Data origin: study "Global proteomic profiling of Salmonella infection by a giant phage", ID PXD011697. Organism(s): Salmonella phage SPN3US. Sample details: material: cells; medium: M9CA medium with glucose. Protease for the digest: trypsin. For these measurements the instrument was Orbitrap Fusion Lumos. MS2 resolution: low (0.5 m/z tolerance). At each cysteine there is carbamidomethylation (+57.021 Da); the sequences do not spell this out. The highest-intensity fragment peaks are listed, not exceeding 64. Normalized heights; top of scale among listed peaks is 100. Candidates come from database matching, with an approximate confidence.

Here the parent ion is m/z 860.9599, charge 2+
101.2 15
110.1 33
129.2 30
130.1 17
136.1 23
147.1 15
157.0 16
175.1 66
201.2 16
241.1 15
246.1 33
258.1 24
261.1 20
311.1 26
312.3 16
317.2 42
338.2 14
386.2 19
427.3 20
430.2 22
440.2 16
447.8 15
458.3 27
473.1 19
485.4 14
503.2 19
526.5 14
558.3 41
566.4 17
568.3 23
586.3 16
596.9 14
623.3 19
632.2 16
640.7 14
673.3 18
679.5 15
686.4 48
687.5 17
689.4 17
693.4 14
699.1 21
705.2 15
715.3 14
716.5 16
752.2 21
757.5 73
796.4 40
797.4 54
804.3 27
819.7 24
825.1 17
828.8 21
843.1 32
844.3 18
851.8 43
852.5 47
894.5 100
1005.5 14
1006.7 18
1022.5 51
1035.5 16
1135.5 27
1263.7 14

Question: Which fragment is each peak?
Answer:
- 175.1: y1+ +R
- 246.1: y2+ +A
- 317.2: y3+ +A
- 558.3: y5+ +QI
- 686.4: y6+ +Q
- 757.5: y7+ +A
- 894.5: y8+ +H
- 447.8: y8++
- 1022.5: y9+ +Q
- 1263.7: y11+ +QL
- 201.2: b2+ +LS
- 458.3: b4+ +QE
- 586.3: b5+ +Q
- 1035.5: b9+
- 157.0: y1-H2O+
- 1005.5: y9-NH3+
- 311.1: b3-H2O+
- 440.2: b4-H2O+
- 430.2: y4+ or a4+
- 568.3: b5-H2O+ or y10++
- 1135.5: y10+ or a10+
- 851.8: prec-H2O++
- 110.1: imm H
- 687.5: y6+ 13C

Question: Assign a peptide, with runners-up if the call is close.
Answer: LSQEQLQHAQQIAAR [99%]

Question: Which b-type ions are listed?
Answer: b2, b4, b5 and b9.

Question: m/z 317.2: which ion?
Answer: Ion: y3+. m/z: 317.2. Corresponds to the last 3 residues (AAR), charge 1+.

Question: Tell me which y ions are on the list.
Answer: y1, y2, y3, y5, y6, y7, y8, y9 and y11.